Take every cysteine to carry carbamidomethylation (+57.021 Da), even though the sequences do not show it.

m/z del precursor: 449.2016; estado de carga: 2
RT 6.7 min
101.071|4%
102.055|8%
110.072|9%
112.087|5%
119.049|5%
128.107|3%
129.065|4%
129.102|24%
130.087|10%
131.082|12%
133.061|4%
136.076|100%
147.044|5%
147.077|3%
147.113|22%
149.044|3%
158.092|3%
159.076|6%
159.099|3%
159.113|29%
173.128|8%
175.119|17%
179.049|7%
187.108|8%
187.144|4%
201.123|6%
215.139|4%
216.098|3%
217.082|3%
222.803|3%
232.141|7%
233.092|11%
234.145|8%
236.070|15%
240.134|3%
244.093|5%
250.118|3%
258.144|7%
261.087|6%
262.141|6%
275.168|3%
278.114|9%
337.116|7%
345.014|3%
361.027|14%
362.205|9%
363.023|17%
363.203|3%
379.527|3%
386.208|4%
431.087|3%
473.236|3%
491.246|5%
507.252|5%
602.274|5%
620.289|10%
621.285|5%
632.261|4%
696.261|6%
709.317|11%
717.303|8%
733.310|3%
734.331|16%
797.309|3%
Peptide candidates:
1) YNEESQK - 99%
Mods: none
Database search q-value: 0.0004
Source protein: Integrin-linked kinase-associated serine/threonine phosphatase 2C (ILKAP, Q9H0C8)
Residues: 244-250
Precursor neutral mass: 896.389 Da
Residues the ladder does not order: none
What each peak is:
* 101.071 = immonium Q
* 102.055 = immonium E
* 129.102 = y1-H2O
* 130.087 = y1-NH3
* 136.076 = immonium Y
* 147.113 = y1
* 250.118 = a2
* 258.144 = y2-NH3
* 261.087 = b2-NH3
* 275.168 = y2
* 278.114 = b2
* 362.205 = y3
* 473.236 = y4-H2O
* 491.246 = y4
* 602.274 = y5-H2O
* 620.289 = y5
* 717.303 = y6-NH3
* 734.331 = y6

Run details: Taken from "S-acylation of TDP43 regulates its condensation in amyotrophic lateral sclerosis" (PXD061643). Sample: Homo sapiens. Sample details: strain: SH-SY5Y; material: cells; genotype: TurboID-TDP43 C244A mutant; extract: streptavidin pull-down. Proteins were proteolysed with trypsin. Instrument: Q Exactive, HCD.